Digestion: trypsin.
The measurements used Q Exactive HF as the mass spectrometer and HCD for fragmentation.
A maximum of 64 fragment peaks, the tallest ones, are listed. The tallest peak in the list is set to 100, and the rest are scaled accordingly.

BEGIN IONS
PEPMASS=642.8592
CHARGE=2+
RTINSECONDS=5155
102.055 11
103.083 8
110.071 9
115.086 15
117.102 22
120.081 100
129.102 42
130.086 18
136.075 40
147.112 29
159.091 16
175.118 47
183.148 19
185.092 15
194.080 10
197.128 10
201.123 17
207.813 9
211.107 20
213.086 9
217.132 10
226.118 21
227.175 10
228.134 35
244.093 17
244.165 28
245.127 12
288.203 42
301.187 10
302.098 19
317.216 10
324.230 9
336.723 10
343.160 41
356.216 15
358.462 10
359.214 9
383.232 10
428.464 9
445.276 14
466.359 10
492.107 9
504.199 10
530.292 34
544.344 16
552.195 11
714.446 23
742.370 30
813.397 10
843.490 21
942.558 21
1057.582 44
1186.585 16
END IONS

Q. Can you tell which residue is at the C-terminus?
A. Lysine, symbol K.

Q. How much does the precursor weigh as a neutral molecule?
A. Using (m/z − 1.00728) × 2, the mass is 1283.704 Da.

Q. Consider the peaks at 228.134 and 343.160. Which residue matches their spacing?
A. Gap of 115.026 observed, consistent with residue mass 115.027 for aspartate (D).

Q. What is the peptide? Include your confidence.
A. VQDVEGLVQGIK, probability 99%

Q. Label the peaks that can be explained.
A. 1057.582 = y(10); 129.102 = y(1)-H2O; 343.160 = b(3); 228.134 = b(2); 147.112 = y(1); 714.446 = y(7); 942.558 = y(9); 843.490 = y(8); 211.107 = b(2)-NH3; 130.086 = y(1)-NH3; 544.344 = y(5); 445.276 = y(4); 102.055 = immonium E; 317.216 = y(3)